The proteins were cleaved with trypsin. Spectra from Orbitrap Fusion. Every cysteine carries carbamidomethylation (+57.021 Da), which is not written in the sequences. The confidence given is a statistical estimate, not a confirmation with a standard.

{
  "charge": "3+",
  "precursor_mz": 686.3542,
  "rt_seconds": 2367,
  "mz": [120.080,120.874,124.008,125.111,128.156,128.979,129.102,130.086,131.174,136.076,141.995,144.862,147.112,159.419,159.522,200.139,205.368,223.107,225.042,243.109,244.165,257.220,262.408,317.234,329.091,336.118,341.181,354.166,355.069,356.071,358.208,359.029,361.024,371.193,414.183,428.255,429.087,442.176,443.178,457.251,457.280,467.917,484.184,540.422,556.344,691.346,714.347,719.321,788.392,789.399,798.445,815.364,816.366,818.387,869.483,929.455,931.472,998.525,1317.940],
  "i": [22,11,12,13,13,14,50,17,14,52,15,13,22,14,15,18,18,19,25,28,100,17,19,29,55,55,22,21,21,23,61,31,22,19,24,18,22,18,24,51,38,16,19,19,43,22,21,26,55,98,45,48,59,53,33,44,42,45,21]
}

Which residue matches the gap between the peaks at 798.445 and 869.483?
Gap: 71.038 | Match: alanine (A) | Residue mass: 71.037

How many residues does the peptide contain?
Residue count: 18.

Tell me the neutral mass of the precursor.
M = (m/z − 1.00728) × 3 = 2056.041 Da.

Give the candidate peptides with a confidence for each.
AKDLMCVLQEANQVVNPK - very strong, 99%

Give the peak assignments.
y1+ at 147.112 | y2+ at 244.165 | y3+ at 358.208 | y4+ at 457.280 | y5+ at 556.344 | y7+ at 798.445 | y8+ at 869.483 | y9+ at 998.525 | y16++ at 929.455 | b2+ at 200.139 | b6+ at 719.321 | b7+ at 818.387 | b8+ at 931.472 | y1-H2O+ at 129.102 | y1-NH3+ at 130.086 | y3-NH3+ at 341.181 | internal LQE at 371.193

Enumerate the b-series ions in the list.
b2, b6, b7 and b8.

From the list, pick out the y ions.
y1, y2, y3, y4, y5, y7, y8, y9 and y16.

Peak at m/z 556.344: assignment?
The ion at m/z 556.344 is y5+, corresponding to the last 5 residues (VVNPK), charge 1+.

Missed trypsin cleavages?
The number of missed sites is 1: after K2.